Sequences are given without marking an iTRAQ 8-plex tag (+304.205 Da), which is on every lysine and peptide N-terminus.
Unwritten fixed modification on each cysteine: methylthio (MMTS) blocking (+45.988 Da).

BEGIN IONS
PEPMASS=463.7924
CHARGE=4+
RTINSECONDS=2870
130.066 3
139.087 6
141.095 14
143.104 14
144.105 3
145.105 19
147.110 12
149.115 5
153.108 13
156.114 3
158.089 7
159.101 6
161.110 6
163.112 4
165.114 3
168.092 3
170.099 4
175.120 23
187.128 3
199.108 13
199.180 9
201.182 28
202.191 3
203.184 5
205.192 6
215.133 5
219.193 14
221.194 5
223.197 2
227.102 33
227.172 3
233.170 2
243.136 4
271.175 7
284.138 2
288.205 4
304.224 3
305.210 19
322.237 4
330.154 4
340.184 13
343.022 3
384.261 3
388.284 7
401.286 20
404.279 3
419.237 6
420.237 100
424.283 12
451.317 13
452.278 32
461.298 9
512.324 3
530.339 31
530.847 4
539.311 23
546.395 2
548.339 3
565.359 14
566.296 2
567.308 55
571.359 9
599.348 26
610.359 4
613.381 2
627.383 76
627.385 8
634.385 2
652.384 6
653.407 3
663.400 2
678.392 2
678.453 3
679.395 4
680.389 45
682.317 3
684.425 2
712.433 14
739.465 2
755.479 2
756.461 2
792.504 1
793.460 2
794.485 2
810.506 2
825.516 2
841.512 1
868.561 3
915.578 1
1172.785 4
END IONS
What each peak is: 175.12: y1 +R, 288.21: y2 +L, 401.29: y3 +L, 530.34: y4 +E, 627.38: y5 +P, 1172.79: y7 +LK, 420.24: b1 +D, 567.31: b2 +F, 680.39: b3 +L, 613.38: b5^2+ +LK, 271.18: y2-17, 384.26: y3-17, 512.32: y4-18, 610.36: y5-17, 653.41: b6-17^2+, 539.31: a2, 199.11: internal PE-28, 227.10: internal PE, 243.14: internal EL, 340.18: internal PEL, 546.40: internal LK, 305.21: cleaved tag
What it could be:
1. DFLLKPELLR [0.99]
Monoisotopic mass: 1851.1443 Da
Precursor error: -2.1 ppm
Intensity explained: 53%
Neutral mass: 1851.140 Da

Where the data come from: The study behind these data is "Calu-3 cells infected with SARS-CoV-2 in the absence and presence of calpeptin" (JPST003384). In terms of species, the sample is from Homo sapiens. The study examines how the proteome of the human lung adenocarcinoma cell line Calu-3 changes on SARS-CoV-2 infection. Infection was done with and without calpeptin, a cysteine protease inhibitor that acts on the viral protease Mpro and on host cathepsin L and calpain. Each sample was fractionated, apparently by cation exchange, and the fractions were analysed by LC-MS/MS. The protease used was trypsin. Mass spectrometer used: TripleTOF 5600.